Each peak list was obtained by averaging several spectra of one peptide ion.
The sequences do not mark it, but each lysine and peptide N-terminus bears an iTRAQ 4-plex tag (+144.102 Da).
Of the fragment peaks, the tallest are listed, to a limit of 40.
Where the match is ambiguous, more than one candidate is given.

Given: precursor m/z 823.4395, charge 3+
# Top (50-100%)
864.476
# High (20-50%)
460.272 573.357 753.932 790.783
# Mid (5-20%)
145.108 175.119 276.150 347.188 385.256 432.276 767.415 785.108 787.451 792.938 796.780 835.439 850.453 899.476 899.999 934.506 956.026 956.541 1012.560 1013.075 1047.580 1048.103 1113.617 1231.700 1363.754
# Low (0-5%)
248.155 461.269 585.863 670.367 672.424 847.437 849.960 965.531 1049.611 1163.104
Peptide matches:
* MALLVDLLRGPNS(+79.97)PPPGMPLR (0.99)
Source protein: ATPase PAAT (Paat, Q9D2Q3); Protein positions: 411-431; Protein's organism: Mus musculus; Order not fixed by the main ion series: L7-S13, P16-M18, P19-L20
Assigned peaks:
- y1 +R, 175.119
- y3 +PL, 385.256
- y6 +PGM, 670.367
- y7 +P, 767.415
- y8 +P, 864.476
- b1 +M, 276.150
- b2 +A, 347.188
- b3 +L, 460.272
- b4 +L, 573.357
- b5 +V, 672.424
- b6 +D, 787.451
- y16-H3PO4(2+), 849.960
- y18-H3PO4(2+), 956.026
- y20-H3PO4(2+), 1048.103
- b13-H3PO4(2+), 753.932
- a1, 248.155
- a3, 432.276
- prec-H3PO4(3+), 790.783
- whole tag, 145.108
- b3 iso1, 461.269
- y18-H3PO4(2+) iso1, 956.541

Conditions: This sample is of Mus musculus origin. Frag. method: HCD.